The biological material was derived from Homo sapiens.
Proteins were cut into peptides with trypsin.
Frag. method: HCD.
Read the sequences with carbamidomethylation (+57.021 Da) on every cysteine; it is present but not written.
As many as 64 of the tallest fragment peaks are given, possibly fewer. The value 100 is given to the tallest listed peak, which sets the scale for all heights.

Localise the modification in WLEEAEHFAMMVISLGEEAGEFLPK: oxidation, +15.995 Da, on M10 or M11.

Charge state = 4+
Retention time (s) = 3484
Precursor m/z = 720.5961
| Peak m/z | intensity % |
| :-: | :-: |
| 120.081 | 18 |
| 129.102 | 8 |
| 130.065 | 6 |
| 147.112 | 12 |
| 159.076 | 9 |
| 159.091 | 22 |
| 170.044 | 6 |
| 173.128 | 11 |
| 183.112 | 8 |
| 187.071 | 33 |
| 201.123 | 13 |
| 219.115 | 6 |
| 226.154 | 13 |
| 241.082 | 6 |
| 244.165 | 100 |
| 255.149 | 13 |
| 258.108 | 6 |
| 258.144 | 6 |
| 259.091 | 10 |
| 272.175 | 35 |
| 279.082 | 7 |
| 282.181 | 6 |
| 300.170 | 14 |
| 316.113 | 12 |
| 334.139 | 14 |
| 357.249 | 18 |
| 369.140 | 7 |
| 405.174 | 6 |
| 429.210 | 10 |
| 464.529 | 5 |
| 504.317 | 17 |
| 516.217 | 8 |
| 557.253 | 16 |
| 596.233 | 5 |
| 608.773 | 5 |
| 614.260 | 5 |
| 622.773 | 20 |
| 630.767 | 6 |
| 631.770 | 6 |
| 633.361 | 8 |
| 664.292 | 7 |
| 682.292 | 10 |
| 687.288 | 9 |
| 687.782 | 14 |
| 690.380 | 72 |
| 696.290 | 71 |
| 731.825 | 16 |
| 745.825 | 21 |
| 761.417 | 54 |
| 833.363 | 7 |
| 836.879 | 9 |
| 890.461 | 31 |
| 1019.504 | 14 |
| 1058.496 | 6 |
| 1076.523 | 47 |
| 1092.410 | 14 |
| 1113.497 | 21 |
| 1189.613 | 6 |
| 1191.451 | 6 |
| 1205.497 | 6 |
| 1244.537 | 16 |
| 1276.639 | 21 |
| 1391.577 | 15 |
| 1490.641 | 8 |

Fits M11, not M10: b10 2+ at 622.773 and b10 at 1244.537. The modification resides on M11; written in full, WLEEAEHFAMM[Oxidation]VISLGEEAGEFLPK.

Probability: 0.95
Ions assigned: 120.081: imm(F), 129.102: y1-H2O, 147.112: y1, 159.076: internal GE-CO, 159.091: imm(W), 173.128: internal IS-CO, 183.112: internal IS-H2O, 187.071: internal GE, 201.123: internal IS, 226.154: y2-H2O, 241.082: internal EE-H2O, 244.165: y2, 258.108: internal EAG, 258.144: internal SLG, 259.091: internal EE, 272.175: a2, 279.082: internal MM[Oxidation], 300.170: b2, 316.113: internal GEE, 334.139: internal GEF, 357.249: y3, 405.174: internal AGEF, 429.210: b3, 504.317: y4, 557.253: b9 2+, 622.773: b10 2+, 633.361: y5, 687.288: b11-H2O 2+, 690.380: y6, 696.290: b11 2+, 745.825: b12 2+, 761.417: y7, 836.879: b14-H2O 2+, 890.461: y8, 1019.504: y9, 1076.523: y10, 1113.497: b9, 1189.613: y11, 1244.537: b10, 1276.639: y12, 1391.577: b11, 1490.641: b12